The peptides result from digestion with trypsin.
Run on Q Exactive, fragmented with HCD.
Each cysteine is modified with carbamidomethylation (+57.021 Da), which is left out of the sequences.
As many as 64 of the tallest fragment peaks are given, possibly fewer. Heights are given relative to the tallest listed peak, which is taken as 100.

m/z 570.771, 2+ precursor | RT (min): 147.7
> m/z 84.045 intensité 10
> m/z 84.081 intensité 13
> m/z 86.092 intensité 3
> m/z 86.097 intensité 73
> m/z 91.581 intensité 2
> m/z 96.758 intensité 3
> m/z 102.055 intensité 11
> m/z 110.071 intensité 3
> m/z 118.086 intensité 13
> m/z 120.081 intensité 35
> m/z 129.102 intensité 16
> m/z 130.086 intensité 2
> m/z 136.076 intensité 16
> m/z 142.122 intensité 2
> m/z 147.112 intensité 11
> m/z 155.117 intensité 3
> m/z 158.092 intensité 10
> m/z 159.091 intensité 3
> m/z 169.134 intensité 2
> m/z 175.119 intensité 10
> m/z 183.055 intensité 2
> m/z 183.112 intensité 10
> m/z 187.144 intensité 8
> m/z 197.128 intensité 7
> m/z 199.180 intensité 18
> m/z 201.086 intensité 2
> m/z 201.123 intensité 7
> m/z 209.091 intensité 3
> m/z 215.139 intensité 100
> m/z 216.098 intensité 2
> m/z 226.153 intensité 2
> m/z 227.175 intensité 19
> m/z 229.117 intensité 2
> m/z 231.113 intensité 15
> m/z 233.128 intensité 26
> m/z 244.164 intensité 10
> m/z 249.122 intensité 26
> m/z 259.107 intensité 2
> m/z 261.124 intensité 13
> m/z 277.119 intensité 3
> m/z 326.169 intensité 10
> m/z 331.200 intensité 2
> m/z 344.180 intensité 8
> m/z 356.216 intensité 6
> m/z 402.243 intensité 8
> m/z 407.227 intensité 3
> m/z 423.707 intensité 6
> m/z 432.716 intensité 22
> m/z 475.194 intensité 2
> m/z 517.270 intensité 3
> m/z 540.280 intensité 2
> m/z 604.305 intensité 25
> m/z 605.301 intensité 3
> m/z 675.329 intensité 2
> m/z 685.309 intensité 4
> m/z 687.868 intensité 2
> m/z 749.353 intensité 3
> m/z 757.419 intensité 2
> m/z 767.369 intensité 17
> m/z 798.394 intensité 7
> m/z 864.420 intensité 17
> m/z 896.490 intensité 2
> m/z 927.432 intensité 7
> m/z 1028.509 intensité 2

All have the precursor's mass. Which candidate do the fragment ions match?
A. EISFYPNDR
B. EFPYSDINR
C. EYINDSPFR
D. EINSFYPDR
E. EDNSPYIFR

B. Matched b and y ions: 1 for A, 8 for B, 1 for C, 1 for D and 1 for E.

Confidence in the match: near certain, 99%
Interpreted peaks: y1 175.119, y3 402.243, y4 517.270, y5 604.305, y6 767.369, y7 864.420, y7++ 432.716, b2 277.119, y1-NH3 158.092, y6-H2O 749.353, y7-H2O++ 423.707, b2-H2O 259.107, a1 102.055, a2 249.122, DI-CO internal 201.123, DI internal 229.117, PY-CO internal 233.128, PY internal 261.124, Imm-E-H2O 84.045, Imm-L/I 86.097, Imm-F 120.081, Imm-Y 136.076